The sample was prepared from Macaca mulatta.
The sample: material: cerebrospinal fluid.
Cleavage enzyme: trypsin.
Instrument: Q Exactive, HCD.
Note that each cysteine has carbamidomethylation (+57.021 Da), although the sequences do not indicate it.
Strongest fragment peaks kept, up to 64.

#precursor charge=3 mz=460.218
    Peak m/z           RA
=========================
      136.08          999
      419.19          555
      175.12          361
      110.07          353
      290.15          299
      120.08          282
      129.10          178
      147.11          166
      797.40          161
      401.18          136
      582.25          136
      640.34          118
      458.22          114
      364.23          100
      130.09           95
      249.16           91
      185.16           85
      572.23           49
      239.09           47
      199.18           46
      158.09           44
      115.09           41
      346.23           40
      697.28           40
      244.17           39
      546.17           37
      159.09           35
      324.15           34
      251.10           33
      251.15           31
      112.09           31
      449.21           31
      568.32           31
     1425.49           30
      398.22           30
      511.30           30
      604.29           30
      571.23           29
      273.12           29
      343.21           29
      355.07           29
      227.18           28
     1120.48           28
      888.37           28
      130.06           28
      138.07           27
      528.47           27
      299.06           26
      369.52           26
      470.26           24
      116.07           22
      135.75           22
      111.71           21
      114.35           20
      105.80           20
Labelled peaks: 110.07 imm H, 112.09 imm R-NH3, 120.08 imm F, 136.08 imm Y, 158.09 y1-NH3, 175.12 y1, 199.18 a2, 227.18 b2, 251.15 internal IH, 273.12 y2-NH3, 290.15 y2, 346.23 b3-H2O, 364.23 b3, 398.22 internal IHF, 401.18 y3-H2O, 419.19 y3, 511.30 b4, 568.32 b5, 582.25 y4, 697.28 y5, 797.40 b7
Candidate: LIHFGNDYEDR
Conf.: 0.99
Elemental formula: C61H87N17O20; Calculated mass: 1377.6313 Da; Matched intensity: 69%; Bonds covered: 9 of 10; Peptide ends: one end was not made by the enzyme; Order not fixed by the main ion series: none